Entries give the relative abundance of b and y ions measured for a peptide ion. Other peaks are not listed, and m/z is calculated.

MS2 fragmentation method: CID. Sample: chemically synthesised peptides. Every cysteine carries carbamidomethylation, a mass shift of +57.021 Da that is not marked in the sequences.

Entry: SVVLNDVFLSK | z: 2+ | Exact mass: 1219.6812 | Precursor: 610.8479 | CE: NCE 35
        m/z  Intensität   Zuordnung
===================================
    517.798       100.0        y9²⁺
   1034.588        78.1          y9
    935.520        66.3          y8
    822.436        65.9          y7
    286.176        29.4          b3
    593.366        27.7          y5
    494.297        25.6          y4
    234.145        25.0          y2
    987.551        19.9          b9
    708.393        18.8          y6
    347.229        18.3          y3
    399.260        13.9          b4
    187.108        13.8          b2
    727.398        11.5          b7
    874.467         8.3          b8
    513.303         6.1          b5
   1074.583         5.7         b10
    567.332         3.8       y10²⁺
    628.330         3.1          b6
    468.263         2.5        y8²⁺
   1133.656         0.2         y10
    297.186         0.2        y5²⁺

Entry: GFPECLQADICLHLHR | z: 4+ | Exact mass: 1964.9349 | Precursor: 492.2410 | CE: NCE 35
        m/z  Intensität   Zuordnung
===================================
    587.956       100.0       y14³⁺
    567.795        17.2        y9²⁺
    205.097         6.6          b2
    532.277         5.8        y8²⁺
    631.825         5.4       y10²⁺
    474.763         4.2        y7²⁺
    591.223         3.0          b5
    421.552         2.6       y10³⁺
    459.247         2.3       y11³⁺
    512.591         2.2       y12³⁺
    378.866         2.2        y9³⁺
    555.605         1.8       y13³⁺
    704.307         1.5          b6
    418.221         1.1        y6²⁺
    636.978         1.0       y15³⁺
    431.193         1.0          b4
    688.367         0.9       y11²⁺
    425.262         0.6          y3
    355.187         0.5        y8³⁺
    832.366         0.5          b7
    302.150         0.4          b3
    213.135         0.4        y3²⁺
    175.119         0.3          y1
    771.347         0.2       b13²⁺
    835.436         0.2          y6
    562.321         0.2          y4
    279.150         0.2        y6³⁺
    903.403         0.2          b8
    316.845         0.1        y7³⁺
    225.806         0.1        y5³⁺
   1018.430         0.1          b9
    768.382         0.1       y12²⁺
    597.948         0.1       b15³⁺
    312.178         0.1          y2
    142.425         0.1        y3³⁺
    675.405         0.1          y5

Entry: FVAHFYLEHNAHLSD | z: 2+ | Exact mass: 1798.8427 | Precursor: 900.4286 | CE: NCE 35
        m/z  Intensität   Zuordnung
===================================
    833.910       100.0       b14²⁺
    777.360        66.7       y13²⁺
   1198.549        53.1         y10
   1329.637        52.8         b11
    741.842        49.9       y12²⁺
    793.359        43.7          y7
   1345.617        42.4         y11
   1007.499        38.7          b8
    878.456        32.9          b7
    602.309        30.0          b5
   1035.485        27.6          y9
   1144.557        26.3          b9
    765.372        25.2          b6
    922.401        22.1          y8
    471.220        18.7          y4
    656.300        16.7          y6
   1258.600        15.9         b10
    455.240        13.4          b4
    665.322        10.1       b11²⁺
    826.894        10.0       y14²⁺
    542.257         6.6          y5
    629.804         5.8       b10²⁺
   1553.713         4.6         y13
   1466.696         4.6         b12
   1482.676         4.2         y12
    673.312         1.9       y11²⁺
    334.161         1.3          y3
    318.181         1.3          b3
    504.253         0.6        b8²⁺
   1579.781         0.1         b13
    518.246         0.1        y9²⁺

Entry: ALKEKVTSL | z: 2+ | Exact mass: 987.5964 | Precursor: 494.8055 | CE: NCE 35
        m/z  Intensität   Zuordnung
===================================
    402.745       100.0        y7²⁺
    676.388        44.5          y6
    804.483        34.7          y7
    459.287        21.6        y8²⁺
    770.477        14.4          b7
    219.134        13.3          y2
    429.258        12.7        b8²⁺
    547.345        11.8          y5
    669.429        11.6          b6
    442.266        10.5          b4
    185.128         7.0          b2
    570.361         6.0          b5
    320.182         4.9          y3
    385.742         4.8        b7²⁺
    313.223         3.2          b3
    857.509         3.1          b8
    419.250         2.9          y4
    917.567         0.6          y8
    335.218         0.6        b6²⁺
    274.176         0.1        y5²⁺

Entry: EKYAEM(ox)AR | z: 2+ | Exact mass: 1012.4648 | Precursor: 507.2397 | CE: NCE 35
        m/z  Intensität   Zuordnung
===================================
    756.334       100.0          y6
    492.245        41.3          b4
    593.271        34.5          y5
    522.234        23.5          y4
    442.718        21.1        y7²⁺
    421.208        15.0          b3
    393.191        14.7          y3
    621.288        12.5          b5
    378.671        12.5        y6²⁺
    884.429        10.8          y7
    258.145         7.8          b2
    839.360         6.2          b7
    175.119         2.7          y1
    246.156         2.2          y2
    246.626         2.2        b4²⁺
    768.323         2.0          b6
    311.148         0.9        b5²⁺

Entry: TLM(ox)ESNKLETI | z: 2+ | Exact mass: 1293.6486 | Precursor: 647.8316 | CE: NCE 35
        m/z  Intensität   Zuordnung
===================================
   1062.514       100.0          b9
    582.284        96.6       b10²⁺
    540.766        38.8        y9²⁺
    233.150        38.0          y2
    933.471        35.3          b8
    933.489        35.3          y8
    531.760        30.2        b9²⁺
    475.276        11.2          y4
    820.387        10.8          b7
   1080.524         9.7          y9
    362.174         8.1          b3
    362.192         8.1          y3
   1163.561         8.0         b10
    491.217         6.8          b4
    692.292         6.4          b6
    804.446         6.1          y7
    215.139         5.9          b2
    603.371         4.8          y5
    467.239         4.2        b8²⁺
    467.248         4.2        y8²⁺
    578.249         3.5          b5
    717.414         3.3          y6
    410.697         0.3        b7²⁺

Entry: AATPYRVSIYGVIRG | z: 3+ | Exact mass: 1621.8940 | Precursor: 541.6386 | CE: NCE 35
        m/z  Intensität   Zuordnung
===================================
    501.314       100.0          y5
    690.393        67.5       y12²⁺
    664.378        57.7          y6
    504.245        51.0          b5
    332.692        41.9        y6²⁺
    740.917        32.5       y13²⁺
    561.801        32.0       b10²⁺
    345.224        28.5          y3
    444.293        25.5          y4
    480.269        20.7        b9²⁺
    639.846        14.1       b12²⁺
    590.311        12.9       b11²⁺
    244.129        11.3          b3
    641.867        11.0       y11²⁺
    232.140         9.2          y2
    777.462         8.9          y7
    482.285         8.4        y9²⁺
    959.531         7.6          b9
    423.727         6.8        b8²⁺
    389.235         6.0        y7²⁺
    696.388         6.0       b13²⁺
    759.415         5.1          b7
    560.335         5.1       y10²⁺
    432.751         4.0        y8²⁺
    846.447         3.9          b8
    173.116         3.0        y3²⁺
    774.438         2.9       b14²⁺
    776.436         1.9       y14²⁺
    251.161         1.9        y5²⁺
    341.182         1.8          b4
    380.211         1.7        b7²⁺
    864.494         1.5          y8
    660.346         1.4          b6
    222.650         1.3        y4²⁺
    963.562         0.4          y9

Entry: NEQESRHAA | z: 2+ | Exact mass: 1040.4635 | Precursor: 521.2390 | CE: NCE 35
        m/z  Intensität   Zuordnung
===================================
    476.715       100.0        b8²⁺
    441.197        29.7        b7²⁺
    464.218        14.3        y8²⁺
    670.327        10.3          y6
    399.696         9.2        y7²⁺
    798.385         8.1          y7
    541.284         7.8          y5
    454.252         7.6          y4
    744.327         6.3          b6
    881.386         6.0          b7
    927.428         5.7          y8
    372.151         3.1          b3
    298.151         2.9          y3
    588.226         2.8          b5
    244.093         2.5          b2
    161.092         1.8          y2
    952.423         1.7          b8
    271.146         0.3        y5²⁺

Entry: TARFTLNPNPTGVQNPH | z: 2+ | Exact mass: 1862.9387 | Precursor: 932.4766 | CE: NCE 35
        m/z  Intensität   Zuordnung
===================================
    804.436       100.0          b7
    854.942        79.2       b16²⁺
   1060.517        77.1         y10
   1015.532        76.0          b9
   1611.824        73.3         b15
    849.421        66.0          y8
    901.489        45.6          b8
    846.434        37.1       y15²⁺
   1369.722        37.0         b13
    690.393        33.5          b6
   1497.781        31.4         b14
   1174.560        27.6         y11
   1213.632        22.8         b11
    651.321        19.0          y6
    806.416        19.0       b15²⁺
    752.369         9.3          y7
   1270.654         9.1         b12
    963.464         9.0          y9
    495.231         8.9          y4
   1287.644         8.2         y12
    577.309         7.5          b5
    749.394         7.1       b14²⁺
   1112.585         6.7         b10
   1708.877         6.4         b16
    594.299         5.9          y5
    367.172         5.3          y3
    476.262         4.7          b4
    329.193         3.8          b3
   1535.760         3.7         y14
   1388.692         3.5         y13
    685.365         3.0       b13²⁺
    768.384         2.6       y14²⁺
    425.214         1.7        y8²⁺
    607.320         1.5       b11²⁺
    587.784         1.1       y11²⁺
   1691.861         1.1         y15
    556.796         1.1       b10²⁺
    644.326         0.8       y12²⁺
    508.270         0.6        b9²⁺
    482.236         0.4        y9²⁺
    451.248         0.3        b8²⁺

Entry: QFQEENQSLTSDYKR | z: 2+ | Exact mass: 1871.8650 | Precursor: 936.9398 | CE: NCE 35
        m/z  Intensität   Zuordnung
===================================
    466.277       100.0          y3
    769.384        99.8          y6
    969.500        93.9          y8
   1211.601        75.1         y10
    668.336        60.0          y5
    882.468        51.3          y7
   1340.644        41.4         y11
    799.376        39.6       y13²⁺
   1097.559        33.4          y9
   1469.687        30.6         y12
   1407.602        27.5         b12
    670.826        23.9       y11²⁺
    581.304        23.4          y4
    904.380        13.9          b7
    662.278        12.5          b5
    735.347        12.5       y12²⁺
   1597.745         9.9         y13
    606.304         8.4       y10²⁺
    776.321         8.3          b6
   1104.496         7.5          b9
   1698.761         7.3         b14
    404.193         7.1          b3
   1205.543         6.8         b10
    533.235         5.0          b4
    303.214         4.3          y2
   1570.666         3.1         b13
    991.412         3.1          b8
    849.884         3.0       b14²⁺
    276.134         1.9          b2
   1292.575         1.5         b11
    549.283         1.4        y9²⁺
    485.254         0.5        y8²⁺